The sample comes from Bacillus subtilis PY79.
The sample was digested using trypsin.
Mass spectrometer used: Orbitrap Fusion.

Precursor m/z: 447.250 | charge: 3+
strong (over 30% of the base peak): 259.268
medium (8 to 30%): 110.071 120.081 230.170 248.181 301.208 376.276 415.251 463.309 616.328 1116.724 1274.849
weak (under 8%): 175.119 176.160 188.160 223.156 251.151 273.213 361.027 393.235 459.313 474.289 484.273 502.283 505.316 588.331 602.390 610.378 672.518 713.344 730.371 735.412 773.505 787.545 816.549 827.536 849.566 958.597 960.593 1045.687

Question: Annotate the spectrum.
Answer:
imm. F 120.081
y2-H2O++ 223.156
whole tag 230.170
a1 273.213
b1 301.208
y1 376.276
b2 415.251
y2 463.309
a3 474.289
b3-H2O 484.273
b3 502.283
a4 588.331
y3 610.378
b4 616.328
b5-NH3 713.344
b5 730.371

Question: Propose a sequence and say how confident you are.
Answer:
1) [TMT6plex]-ANSNNFSK[TMT6plex] (very high)

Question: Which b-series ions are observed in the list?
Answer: b1, b2, b3, b4 and b5.

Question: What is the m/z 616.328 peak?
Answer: The peak at m/z 616.328 is b4: the first 4 residues (ANSN), charge 1+.

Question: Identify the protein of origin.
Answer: Small, acid-soluble spore protein gamma-type (sspE, P07784), residues 2 to 9.

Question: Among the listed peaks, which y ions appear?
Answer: y1, y2 and y3.